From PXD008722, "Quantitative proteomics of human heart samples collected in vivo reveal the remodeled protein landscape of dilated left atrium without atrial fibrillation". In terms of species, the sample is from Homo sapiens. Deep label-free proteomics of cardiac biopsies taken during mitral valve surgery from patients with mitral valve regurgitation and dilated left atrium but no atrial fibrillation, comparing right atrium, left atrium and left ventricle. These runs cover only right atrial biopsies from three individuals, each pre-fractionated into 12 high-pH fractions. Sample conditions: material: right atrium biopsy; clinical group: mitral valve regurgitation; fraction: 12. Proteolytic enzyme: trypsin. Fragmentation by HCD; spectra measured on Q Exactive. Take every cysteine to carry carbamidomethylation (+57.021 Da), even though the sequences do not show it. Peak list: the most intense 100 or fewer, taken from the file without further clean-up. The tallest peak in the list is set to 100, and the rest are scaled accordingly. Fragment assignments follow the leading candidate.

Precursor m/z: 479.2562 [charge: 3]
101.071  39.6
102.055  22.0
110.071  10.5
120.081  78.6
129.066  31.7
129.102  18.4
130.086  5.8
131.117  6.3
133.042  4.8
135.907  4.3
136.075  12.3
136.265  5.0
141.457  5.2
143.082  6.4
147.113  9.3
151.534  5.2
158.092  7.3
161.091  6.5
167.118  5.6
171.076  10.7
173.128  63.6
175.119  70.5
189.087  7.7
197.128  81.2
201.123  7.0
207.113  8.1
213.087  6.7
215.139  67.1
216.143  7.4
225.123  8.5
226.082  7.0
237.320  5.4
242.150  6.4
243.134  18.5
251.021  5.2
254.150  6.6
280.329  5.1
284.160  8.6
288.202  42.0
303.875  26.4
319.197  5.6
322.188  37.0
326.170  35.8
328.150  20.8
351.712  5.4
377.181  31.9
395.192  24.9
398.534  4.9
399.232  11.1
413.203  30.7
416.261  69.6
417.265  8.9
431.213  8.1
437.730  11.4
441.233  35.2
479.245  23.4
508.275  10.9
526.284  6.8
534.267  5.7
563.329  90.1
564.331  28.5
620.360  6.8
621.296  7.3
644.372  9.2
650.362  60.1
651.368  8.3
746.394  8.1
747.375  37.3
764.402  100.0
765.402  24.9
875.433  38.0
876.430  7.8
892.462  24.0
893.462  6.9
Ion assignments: y1+ 175.119; y2+ 288.202; y3+ 416.261; y4+ 563.329; y5+ 650.362; y6+ 764.402; y7+ 892.462; b2+ 243.134; b4+ 431.213; y1-NH3+ 158.092; y3-NH3+ 399.232; y6-H2O+ 746.394; y6-NH3+ 747.375; y7-NH3+ 875.433; y7-H2O++ 437.730; b2-H2O+ 225.123; b3-H2O+ 326.170; b4-H2O+ 413.203; b5-H2O+ 526.284; a1+ 102.055; a2+ 215.139; TS-CO internal 161.091; TS-H2O internal 171.076; SL-CO internal 173.128; TS internal 189.087; SL internal 201.123; LQ internal 242.150; immonium Q 101.071; immonium F 120.081; a2+ M+1 216.143; y3+ M+1 417.265; y4+ M+1 564.331; y5+ M+1 651.368; y6+ M+1 765.402; y7-NH3+ M+1 876.430; y7+ M+1 893.462
First choice: EITSLQNSFQLR (0.99)
Mods: none; Theoretical neutral mass: 1434.7467 Da; Matched intensity: 67%; Cleavages seen: 9 of 11; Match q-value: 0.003; Organism: Homo sapiens; Observed mass: 1434.747 Da; Stretches of unproven order: E1-I2, T3-S4